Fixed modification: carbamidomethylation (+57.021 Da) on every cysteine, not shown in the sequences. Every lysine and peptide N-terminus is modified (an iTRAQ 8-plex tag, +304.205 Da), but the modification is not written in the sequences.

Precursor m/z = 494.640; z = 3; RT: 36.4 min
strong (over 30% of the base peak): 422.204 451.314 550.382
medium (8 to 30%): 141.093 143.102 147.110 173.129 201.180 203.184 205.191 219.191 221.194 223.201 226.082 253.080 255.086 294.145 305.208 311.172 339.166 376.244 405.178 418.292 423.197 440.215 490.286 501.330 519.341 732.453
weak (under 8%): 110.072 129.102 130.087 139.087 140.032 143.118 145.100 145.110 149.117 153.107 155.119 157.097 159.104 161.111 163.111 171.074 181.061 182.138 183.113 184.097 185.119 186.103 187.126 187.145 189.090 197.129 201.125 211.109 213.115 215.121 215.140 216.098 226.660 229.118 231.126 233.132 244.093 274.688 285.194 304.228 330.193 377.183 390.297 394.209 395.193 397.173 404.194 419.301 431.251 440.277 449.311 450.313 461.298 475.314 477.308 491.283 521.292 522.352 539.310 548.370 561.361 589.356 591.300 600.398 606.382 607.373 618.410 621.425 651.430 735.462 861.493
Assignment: LTVNEAVK
Reliability: 0.99
Monoisotopic mass: 1480.9075 Da
Explained intensity: 28%
Bonds covered: 7 of 7
Order taken from the database: none
Annotated peaks:
390.297	a1
418.292	b1
451.314	y1
501.330	b2-H2O
519.341	b2
550.382	y2
600.398	b3-H2O
618.410	b3
621.425	y3
732.453	b4
861.493	b5

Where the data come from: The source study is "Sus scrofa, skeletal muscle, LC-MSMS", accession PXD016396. This one is from Sus scrofa domesticus. Sample conditions: run type: fraction series; strain: Duroc x Landrace x Large White crossbred; material: longissimus dorsi skeletal muscle; multiplexed diets: control (1.31% lysine), lysine deficiency (0.83% lysine), lysine rescue, pooled reference; fraction: 12. enzyme=trypsin. How were the spectra acquired? On Orbitrap Fusion, using HCD.